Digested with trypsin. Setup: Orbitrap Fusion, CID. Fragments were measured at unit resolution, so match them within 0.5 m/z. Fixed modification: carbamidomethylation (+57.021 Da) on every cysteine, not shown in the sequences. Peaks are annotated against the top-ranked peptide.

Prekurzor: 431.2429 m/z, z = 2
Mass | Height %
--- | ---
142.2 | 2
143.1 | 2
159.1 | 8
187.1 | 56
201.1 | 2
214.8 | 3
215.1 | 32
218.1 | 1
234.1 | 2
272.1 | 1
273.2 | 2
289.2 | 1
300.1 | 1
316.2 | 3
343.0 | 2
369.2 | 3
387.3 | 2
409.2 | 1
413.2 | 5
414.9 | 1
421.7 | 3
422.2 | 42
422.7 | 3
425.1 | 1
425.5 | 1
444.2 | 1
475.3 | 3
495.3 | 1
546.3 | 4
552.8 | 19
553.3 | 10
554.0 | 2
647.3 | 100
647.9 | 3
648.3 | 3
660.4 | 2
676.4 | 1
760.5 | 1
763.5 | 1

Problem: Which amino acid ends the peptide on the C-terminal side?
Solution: The residue is lysine (K).

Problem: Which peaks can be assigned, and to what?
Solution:
| m/z | ion |
|---|---|
| 475.3 | y4 |
| 546.3 | y5 +A |
| 647.3 | y6 +T |
| 215.1 | b2 +TI |
| 316.2 | b3 +T |
| 387.3 | b4 +A |
| 369.2 | b4-H2O |
| 187.1 | a2 |
| 422.2 | parent-H2O++ |
| 159.1 | imm. W |

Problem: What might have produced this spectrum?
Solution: TITAWAAK
Confidence in the match: 99%

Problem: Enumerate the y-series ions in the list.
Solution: y4, y5 and y6.

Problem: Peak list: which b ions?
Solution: b2, b3 and b4.

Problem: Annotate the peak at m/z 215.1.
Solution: The peak at m/z 215.1 comes from b2, that is, the first 2 residues (TI), charge 1+.